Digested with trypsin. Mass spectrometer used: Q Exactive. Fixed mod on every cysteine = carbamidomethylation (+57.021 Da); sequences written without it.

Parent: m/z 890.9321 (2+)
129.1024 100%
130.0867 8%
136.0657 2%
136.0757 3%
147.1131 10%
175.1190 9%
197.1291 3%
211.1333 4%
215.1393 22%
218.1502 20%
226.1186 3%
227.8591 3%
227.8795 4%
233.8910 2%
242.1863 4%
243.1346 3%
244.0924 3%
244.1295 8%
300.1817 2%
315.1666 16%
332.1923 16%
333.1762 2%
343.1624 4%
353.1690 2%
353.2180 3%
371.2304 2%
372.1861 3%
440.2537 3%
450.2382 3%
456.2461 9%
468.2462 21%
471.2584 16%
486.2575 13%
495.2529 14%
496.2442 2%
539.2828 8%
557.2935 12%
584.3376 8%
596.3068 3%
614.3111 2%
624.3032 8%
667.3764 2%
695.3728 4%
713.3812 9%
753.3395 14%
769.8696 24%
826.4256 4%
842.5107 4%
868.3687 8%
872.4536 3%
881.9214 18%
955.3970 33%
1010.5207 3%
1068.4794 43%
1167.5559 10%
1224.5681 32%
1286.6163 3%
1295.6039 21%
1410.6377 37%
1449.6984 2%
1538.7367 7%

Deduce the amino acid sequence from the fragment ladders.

The uncharged mass of the precursor at m/z 890.9321 (2+) is 1779.850 Da.

Series: y; read from: C-terminus; start: water plus a proton (19.018):
y1 147.1131: +128.0953 = K
y2 218.1502: +71.0371 = A
y3 332.1923: +114.0421 = N
y4 495.2529: +163.0606 = Y
y5 624.3032: +129.0503 = E
y6 753.3395: +129.0363 = E
y7 868.3687: +115.0292 = D
y8 955.3970: +87.0283 = S
y9 1068.4794: +113.0824 = L/I
y10 1167.5559: +99.0765 = V
y11 1224.5681: +57.0122 = G
y12 1295.6039: +71.0358 = A
y13 1410.6377: +115.0338 = D
y14 1538.7367: +128.0990 = K
Spacing between the final y ion and MH+: 242.12 = a gap that fits E + L/I, or K + N, or N + Q (order open)

The b series goes from the N-terminus, and its starting value is a proton (1.007):
b2 243.1346: +242.1273 = a gap that fits E + L/I, or K + N (order open)
b3 371.2304: +128.0958 = K
b4 486.2575: +115.0271 = D
b5 557.2935: +71.0360 = A
b6 614.3111: +57.0176 = G
b7 713.3812: +99.0701 = V
b(n) 1286.6163: +573.2351 = a stretch that the mass alone does not identify
b(n) 1449.6984: +163.0821 = Y
From the last b ion to the whole peptide (MH+ - H2O): 313.15 = a stretch that the mass alone does not identify

These singly charged ions give only part of the sequence: <gap 242.1273>KDAGVLSDEEYNAK. L is written for L/I.

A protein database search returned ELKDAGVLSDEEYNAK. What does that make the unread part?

Gap 242.1273 -> EL (242.127)
The whole peptide comes to 1779.853 Da, against 1779.850 measured.

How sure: near certain, 99%
Peak labels:
y1-H2O	129.10
y9	1068.48
y13	1410.64
y8	955.40
y11	1224.57
y14²⁺	769.87
a2	215.14
y12	1295.60
b4-H2O	468.25
y2	218.15
precursor-H2O²⁺	881.92
y3	332.19
y3-NH3	315.17
y6	753.34
y4	495.25
b4	486.26
b5	557.29
y1	147.11
y10	1167.56
b7	713.38
int(KD)	244.13
y5	624.30
b5-H2O	539.28
y1-NH3	130.09
y7	868.37
y14	1538.74
b7-H2O	695.37
int(LK)	242.19
int(DAGV)	343.16
y15²⁺	826.43
b12	1286.62
b3-H2O	353.22
imm(Y)	136.08
b10-H2O	1010.52
b2	243.13
int(DAG)	244.09
b6-H2O	596.31
int(KDAG)	372.19
b13	1449.70
b3	371.23
b6	614.31